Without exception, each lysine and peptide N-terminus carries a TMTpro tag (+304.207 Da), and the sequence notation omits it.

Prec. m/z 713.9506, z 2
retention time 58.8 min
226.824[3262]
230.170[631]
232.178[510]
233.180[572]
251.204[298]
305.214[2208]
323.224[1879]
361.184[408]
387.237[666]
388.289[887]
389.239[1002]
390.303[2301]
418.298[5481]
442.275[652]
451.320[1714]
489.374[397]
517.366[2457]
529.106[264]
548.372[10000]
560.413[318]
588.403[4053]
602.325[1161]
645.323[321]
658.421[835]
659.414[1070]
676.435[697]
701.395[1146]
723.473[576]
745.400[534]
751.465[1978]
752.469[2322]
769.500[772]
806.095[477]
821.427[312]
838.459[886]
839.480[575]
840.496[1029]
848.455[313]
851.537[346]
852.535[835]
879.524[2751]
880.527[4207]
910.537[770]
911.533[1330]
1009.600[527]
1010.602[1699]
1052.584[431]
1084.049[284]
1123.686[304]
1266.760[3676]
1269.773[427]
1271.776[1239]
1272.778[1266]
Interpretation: IVAYQPK - 99%
Mods: only the fixed ones; Mass error: +1.8 ppm; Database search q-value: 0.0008; Protein: Transcriptional regulator, MarR family (Bd1451, Q6MN15); Taxon: Bdellovibrio bacteriovorus; Observed mass: 1425.887 Da
Marked peaks: 305.214 = cleaved tag, 390.303 = a1, 418.298 = b1, 451.320 = y1, 489.374 = a2, 517.366 = b2, 548.372 = y2, 560.413 = a3, 588.403 = b3, 658.421 = y3-H2O, 676.435 = y3, 723.473 = a4, 751.465 = b4, 879.524 = b5, 910.537 = y5, 1009.600 = y6

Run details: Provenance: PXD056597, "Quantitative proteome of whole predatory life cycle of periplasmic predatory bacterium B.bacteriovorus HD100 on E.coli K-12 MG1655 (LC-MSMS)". The sample under study is from Bdellovibrio bacteriovorus HD100. Digestion was done with trypsin. Run on Orbitrap Fusion Lumos.